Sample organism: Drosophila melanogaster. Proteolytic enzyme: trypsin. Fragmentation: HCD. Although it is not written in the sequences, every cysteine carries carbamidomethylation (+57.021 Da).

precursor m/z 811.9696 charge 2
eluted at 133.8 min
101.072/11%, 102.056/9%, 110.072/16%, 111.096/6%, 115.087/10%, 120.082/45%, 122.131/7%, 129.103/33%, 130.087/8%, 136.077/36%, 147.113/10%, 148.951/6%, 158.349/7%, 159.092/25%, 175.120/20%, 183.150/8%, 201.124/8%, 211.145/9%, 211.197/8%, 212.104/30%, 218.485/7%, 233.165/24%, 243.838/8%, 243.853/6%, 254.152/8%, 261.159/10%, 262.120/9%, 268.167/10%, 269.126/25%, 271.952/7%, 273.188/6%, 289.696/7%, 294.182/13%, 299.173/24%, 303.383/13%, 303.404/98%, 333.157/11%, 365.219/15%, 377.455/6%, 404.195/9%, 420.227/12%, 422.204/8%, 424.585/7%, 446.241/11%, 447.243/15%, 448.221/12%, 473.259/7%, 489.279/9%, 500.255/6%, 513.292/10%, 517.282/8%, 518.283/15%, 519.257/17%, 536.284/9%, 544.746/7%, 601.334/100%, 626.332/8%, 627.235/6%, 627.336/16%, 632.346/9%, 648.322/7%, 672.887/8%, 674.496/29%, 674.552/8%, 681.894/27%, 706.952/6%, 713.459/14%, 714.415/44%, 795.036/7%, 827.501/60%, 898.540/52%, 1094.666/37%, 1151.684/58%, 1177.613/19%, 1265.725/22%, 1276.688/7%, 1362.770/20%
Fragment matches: 175.120 -> y(1), 601.334 -> y(5), 714.415 -> y(6), 827.501 -> y(7), 898.540 -> y(8), 1094.666 -> y(10), 1151.684 -> y(11), 1265.725 -> y(12), 1362.770 -> y(13), 681.894 -> y(13)^2, 261.159 -> b(2), 626.332 -> b(6), 672.887 -> y(13)-H2O^2, 233.165 -> a(2), 254.152 -> GPV internal, 268.167 -> PVA internal, 269.126 -> PNG internal, 536.284 -> PNGPVA internal, 120.082 -> immonium F
Assignment: FLPNGPVALLPLTDR, secure
Chemical formula: C76H123N19O20; Precursor error: +3.4 ppm; Explained intensity: 44%; From protein: Ubiquinone biosynthesis monooxygenase COQ6, mitochondrial (Coq6, Q9VMQ5); Location: 261-275; Organism: Drosophila melanogaster; Precursor neutral mass: 1621.925 Da